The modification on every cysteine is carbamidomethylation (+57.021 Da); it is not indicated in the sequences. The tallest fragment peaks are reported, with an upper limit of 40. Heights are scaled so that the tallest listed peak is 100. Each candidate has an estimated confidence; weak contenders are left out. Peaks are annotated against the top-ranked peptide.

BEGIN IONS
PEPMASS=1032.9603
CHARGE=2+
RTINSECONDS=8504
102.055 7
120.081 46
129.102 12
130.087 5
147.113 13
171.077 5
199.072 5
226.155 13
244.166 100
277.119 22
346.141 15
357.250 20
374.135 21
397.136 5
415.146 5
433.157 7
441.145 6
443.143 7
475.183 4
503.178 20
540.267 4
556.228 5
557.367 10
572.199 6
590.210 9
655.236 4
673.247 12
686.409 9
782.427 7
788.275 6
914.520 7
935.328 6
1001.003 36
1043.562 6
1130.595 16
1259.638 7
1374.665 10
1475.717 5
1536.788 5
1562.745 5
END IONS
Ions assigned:
imm(E) 102.055
imm(F) 120.081
y1-H2O 129.102
y1-NH3 130.087
y1 147.113
a2 199.072
y2-H2O 226.155
y2 244.166
int. FE 277.119
a3 346.141
y3 357.250
b3 374.135
int. ESTD 433.157
a4 475.183
b4 503.178
y5 557.367
b5-H2O 572.199
b5 590.210
b6-H2O 673.247
y6 686.409
b7-H2O 788.275
y8 914.520
b8 935.328
y9 1043.562
y10 1130.595
y11 1259.638
y12 1374.665
y13 1475.717
y14 1562.745
Suggested sequence: (-17.03)-QDFESTDESEDIESLIPK
Probability: 99%
PTMs: cyclisation to pyroglutamate on the N-terminus
Formula: C88H133N19O38
Calculated monoisotopic mass: 2063.9059 Da
Share of listed intensity explained: 83%
Bond coverage: 13 of 17
Source protein: Protein POF1B (POF1B, Q8WVV4)
Protein's organism: Homo sapiens
Neutral mass: 2063.906 Da
Order not shown by the fragments: Q1-F3, D11-I12, S14-L15

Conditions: Biological source: Homo sapiens. Sample details: material: stimulated saliva; extract: LysC and trypsin digest; method: nano-LC C18 reversed phase, Q Exactive HF, top12 DDA HCD. Proteins were cut into peptides with trypsin. Ion dissociation was performed by HCD.